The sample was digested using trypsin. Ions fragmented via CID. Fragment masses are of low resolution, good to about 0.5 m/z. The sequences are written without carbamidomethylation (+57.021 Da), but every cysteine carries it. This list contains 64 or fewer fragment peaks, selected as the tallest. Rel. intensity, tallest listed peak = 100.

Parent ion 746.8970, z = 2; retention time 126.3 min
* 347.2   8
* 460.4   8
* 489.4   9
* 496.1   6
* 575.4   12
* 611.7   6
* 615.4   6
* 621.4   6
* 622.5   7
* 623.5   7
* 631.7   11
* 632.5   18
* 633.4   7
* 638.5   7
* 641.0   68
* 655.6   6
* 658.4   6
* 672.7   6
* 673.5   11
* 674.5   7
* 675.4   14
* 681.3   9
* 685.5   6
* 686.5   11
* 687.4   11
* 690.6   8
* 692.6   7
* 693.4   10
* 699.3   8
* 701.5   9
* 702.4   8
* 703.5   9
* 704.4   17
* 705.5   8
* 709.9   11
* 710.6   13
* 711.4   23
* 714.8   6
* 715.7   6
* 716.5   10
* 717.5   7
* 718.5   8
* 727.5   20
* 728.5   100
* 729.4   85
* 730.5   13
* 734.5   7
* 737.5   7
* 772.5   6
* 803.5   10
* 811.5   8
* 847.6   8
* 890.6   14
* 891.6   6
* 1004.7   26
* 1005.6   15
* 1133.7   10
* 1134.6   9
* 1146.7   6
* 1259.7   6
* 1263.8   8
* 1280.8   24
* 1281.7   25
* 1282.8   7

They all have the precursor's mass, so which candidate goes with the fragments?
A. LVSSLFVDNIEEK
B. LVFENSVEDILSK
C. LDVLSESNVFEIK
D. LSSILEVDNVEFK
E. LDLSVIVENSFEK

Answer B: LVFENSVEDILSK.

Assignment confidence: 0.99
What each peak is:
* 641.0 = y11^2
* 1004.7 = y9
* 1280.8 = y11
* 704.4 = y6
* 1005.6 = y9 isotope
* 890.6 = y8
* 575.4 = y5
* 673.5 = b6-NH3
* 687.4 = y6-NH3
* 686.5 = y6-H2O
* 803.5 = y7
* 1133.7 = y10
* 489.4 = b4
* 1134.6 = y10 isotope
* 705.5 = y6 isotope
* 1263.8 = y11-NH3
* 347.2 = y3
* 460.4 = y4
* 1259.7 = b11
* 772.5 = b7-NH3
* 891.6 = y8 isotope
* 1146.7 = b10